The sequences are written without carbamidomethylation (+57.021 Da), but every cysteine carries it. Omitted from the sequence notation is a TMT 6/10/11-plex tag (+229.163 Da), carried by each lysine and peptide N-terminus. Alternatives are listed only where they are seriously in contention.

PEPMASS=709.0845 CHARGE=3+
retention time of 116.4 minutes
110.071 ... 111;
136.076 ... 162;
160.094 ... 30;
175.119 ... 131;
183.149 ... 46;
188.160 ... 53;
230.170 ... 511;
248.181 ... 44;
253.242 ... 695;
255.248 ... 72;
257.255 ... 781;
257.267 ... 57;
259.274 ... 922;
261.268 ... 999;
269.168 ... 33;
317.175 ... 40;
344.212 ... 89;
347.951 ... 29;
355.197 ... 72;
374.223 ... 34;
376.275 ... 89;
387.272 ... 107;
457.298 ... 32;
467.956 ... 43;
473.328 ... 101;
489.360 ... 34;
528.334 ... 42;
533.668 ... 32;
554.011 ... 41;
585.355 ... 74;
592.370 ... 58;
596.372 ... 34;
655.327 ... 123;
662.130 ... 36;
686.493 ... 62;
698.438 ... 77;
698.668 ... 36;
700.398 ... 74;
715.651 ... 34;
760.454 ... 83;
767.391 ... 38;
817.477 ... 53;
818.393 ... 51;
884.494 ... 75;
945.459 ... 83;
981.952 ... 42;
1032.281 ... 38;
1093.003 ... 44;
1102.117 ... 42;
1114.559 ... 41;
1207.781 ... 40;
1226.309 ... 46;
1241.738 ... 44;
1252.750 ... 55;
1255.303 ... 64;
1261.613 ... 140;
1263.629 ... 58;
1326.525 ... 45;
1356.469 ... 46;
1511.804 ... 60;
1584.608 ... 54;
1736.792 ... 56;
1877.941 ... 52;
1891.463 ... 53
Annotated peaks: [(230.170, "tag ion"), (175.119, "y1"), (387.272, "y3"), (344.212, "b1"), (698.438, "b5"), (700.398, "y6"), (585.355, "b4"), (1241.738, "y9"), (528.334, "b3"), (457.298, "b2")]
Likeliest peptide: NIAGLGEPSKPTDVIR, probability 90%
Precursor error: +0.4 ppm
Neutral mass: 2124.232 Da

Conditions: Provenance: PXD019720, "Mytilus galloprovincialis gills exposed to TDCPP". Sample from Mytilus galloprovincialis. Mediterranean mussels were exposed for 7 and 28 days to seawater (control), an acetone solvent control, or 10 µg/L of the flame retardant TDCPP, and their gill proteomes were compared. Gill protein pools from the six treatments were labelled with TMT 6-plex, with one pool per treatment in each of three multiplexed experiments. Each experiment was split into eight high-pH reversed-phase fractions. Sample conditions: run type: fraction series; material: gills; mixed conditions: control, solvent control (acetone) and TDCPP 10 µg/L at 7 and 28 days; extract: high pH reversed-phase peptide fraction; fraction: fraction 6. Digestion was done with trypsin. The spectra were recorded on LTQ Orbitrap Elite.